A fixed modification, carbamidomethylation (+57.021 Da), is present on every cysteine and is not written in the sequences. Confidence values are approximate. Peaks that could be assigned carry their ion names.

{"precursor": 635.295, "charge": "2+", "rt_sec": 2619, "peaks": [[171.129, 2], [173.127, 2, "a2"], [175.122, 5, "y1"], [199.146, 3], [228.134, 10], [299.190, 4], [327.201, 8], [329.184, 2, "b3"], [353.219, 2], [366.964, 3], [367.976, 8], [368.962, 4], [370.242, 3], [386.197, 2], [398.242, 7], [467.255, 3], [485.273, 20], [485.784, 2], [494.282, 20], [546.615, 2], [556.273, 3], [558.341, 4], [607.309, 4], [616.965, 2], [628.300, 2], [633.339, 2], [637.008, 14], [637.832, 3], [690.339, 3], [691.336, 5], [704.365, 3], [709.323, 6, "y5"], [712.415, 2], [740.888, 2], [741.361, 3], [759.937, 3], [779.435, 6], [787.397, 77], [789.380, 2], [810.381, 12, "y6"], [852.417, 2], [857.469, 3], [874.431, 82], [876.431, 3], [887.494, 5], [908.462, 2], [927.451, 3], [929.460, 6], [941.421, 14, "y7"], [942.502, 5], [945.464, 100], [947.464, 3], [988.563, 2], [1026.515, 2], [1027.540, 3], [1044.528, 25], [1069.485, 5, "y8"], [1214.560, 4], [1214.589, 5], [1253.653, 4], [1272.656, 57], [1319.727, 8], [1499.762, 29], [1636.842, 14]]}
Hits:
- SLQMTENQYR [0.90]
PTMs: none; Theoretical neutral mass: 1268.5819 Da; Bonds covered: 5 of 9

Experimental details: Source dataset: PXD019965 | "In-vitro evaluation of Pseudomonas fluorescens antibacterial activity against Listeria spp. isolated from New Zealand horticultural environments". The sample was sourced from Pseudomonas fluorescens. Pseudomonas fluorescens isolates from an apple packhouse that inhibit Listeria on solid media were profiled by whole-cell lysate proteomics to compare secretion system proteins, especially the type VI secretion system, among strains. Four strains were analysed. The sample: material: cells; medium: BHI broth; time: 24 h growth; extract: whole-cell lysate, tryptic digest. The sample was digested using trypsin. The peptides were measured on TripleTOF 6600.